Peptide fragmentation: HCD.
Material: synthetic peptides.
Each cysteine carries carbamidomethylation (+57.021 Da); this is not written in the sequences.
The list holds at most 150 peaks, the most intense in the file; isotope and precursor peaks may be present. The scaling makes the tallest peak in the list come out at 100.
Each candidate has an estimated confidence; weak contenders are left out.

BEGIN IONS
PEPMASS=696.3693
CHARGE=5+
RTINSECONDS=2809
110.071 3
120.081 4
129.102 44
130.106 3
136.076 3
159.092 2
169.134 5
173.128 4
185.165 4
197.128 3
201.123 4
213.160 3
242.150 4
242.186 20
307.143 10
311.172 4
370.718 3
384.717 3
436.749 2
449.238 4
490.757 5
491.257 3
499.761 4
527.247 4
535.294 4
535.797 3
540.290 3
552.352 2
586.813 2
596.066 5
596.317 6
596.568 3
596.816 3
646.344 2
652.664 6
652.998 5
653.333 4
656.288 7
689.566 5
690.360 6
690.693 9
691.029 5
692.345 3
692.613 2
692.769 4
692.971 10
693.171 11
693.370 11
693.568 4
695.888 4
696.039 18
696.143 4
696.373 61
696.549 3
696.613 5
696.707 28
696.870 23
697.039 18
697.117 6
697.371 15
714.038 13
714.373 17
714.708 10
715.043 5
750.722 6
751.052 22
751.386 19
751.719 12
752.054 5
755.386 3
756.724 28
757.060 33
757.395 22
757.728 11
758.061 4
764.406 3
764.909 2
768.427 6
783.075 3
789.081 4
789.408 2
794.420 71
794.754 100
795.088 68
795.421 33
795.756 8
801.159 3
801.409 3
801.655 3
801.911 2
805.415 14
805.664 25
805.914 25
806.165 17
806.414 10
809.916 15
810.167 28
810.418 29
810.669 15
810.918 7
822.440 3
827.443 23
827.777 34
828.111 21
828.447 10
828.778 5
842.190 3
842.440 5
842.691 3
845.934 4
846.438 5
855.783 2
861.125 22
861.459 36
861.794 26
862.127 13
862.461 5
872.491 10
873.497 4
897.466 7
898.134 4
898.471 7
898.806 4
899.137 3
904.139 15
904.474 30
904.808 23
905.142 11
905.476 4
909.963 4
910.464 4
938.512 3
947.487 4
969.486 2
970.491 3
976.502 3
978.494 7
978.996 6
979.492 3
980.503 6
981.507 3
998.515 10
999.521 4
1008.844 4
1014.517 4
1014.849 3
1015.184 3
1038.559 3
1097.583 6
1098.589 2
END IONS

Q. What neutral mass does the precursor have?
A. It is 3476.810 Da, since (m/z − 1.00728) × 5 gives that value.

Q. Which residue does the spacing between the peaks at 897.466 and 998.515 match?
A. Difference 101.049, in line with threonine (T) (residue mass 101.048).

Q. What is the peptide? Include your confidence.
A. LKPVNSEETVLQALHQYNLQYHPLILECK (almost certain, 99%)

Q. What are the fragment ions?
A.
- y2, 307.14
- y7, 872.49
- y7²⁺, 436.75
- y9²⁺, 586.81
- y12²⁺, 764.41
- y13²⁺, 845.93
- y14²⁺, 909.96
- y15²⁺, 978.49
- y15³⁺, 652.66
- y16³⁺, 690.36
- y17³⁺, 714.04
- y18³⁺, 756.72
- y19³⁺, 794.42
- y20³⁺, 827.44
- y21³⁺, 861.13
- y22³⁺, 904.14
- b2, 242.19
- b5, 552.35
- b7, 768.43
- b7²⁺, 384.72
- b8, 897.47
- b8²⁺, 449.24
- b9, 998.52
- b9²⁺, 499.76
- b10, 1097.58
- y1-H2O, 129.10
- y15-H2O²⁺, 969.49
- b9-H2O, 980.50
- b9-H2O²⁺, 490.76
- b10-H2O²⁺, 540.29
- precursor-H2O⁵⁺, 692.77
- precursor-NH3⁵⁺, 692.97
- precursor⁵⁺, 696.37
- internal-PV-CO, 169.13
- internal-TV-CO, 173.13
- internal-VL-CO, 185.17
- internal-PV, 197.13
- internal-TV, 201.12
- internal-VL, 213.16
- internal-LQ, 242.15
- internal-PVN, 311.17
- internal-PVNSE, 527.25
- internal-PVNSEE, 656.29
- imm. H, 110.07
- imm. Y, 136.08
- y1-H2O isotope, 130.11
- b9-H2O²⁺ isotope, 491.26
- y15³⁺ isotope, 653.00
- y15³⁺ 2nd isotope, 653.33
- y16³⁺ isotope, 690.69
- y16³⁺ 2nd isotope, 691.03
- precursor-NH3⁵⁺ isotope, 693.17
- precursor-NH3⁵⁺ 2nd isotope, 693.37
- precursor-NH3⁵⁺ 3rd isotope, 693.57
- y17³⁺ isotope, 714.37
- y17³⁺ 2nd isotope, 714.71
- y17³⁺ 3rd isotope, 715.04
- y18³⁺ isotope, 757.06
- y18³⁺ 2nd isotope, 757.40
- y18³⁺ 3rd isotope, 757.73
- y12²⁺ isotope, 764.91
- y19³⁺ isotope, 794.75
- y19³⁺ 2nd isotope, 795.09
- y19³⁺ 3rd isotope, 795.42
- y20³⁺ isotope, 827.78
- y20³⁺ 2nd isotope, 828.11
- y20³⁺ 3rd isotope, 828.45
- y13²⁺ isotope, 846.44
- y21³⁺ isotope, 861.46
- y21³⁺ 2nd isotope, 861.79
- y21³⁺ 3rd isotope, 862.13
- y7 isotope, 873.50
- b8 isotope, 898.47
- y22³⁺ isotope, 904.47
- y22³⁺ 2nd isotope, 904.81
- y22³⁺ 3rd isotope, 905.14
- y14²⁺ isotope, 910.46
- y15²⁺ isotope, 979.00
- y15²⁺ 2nd isotope, 979.49
- b9-H2O isotope, 981.51
- b9 isotope, 999.52
- b10 isotope, 1098.59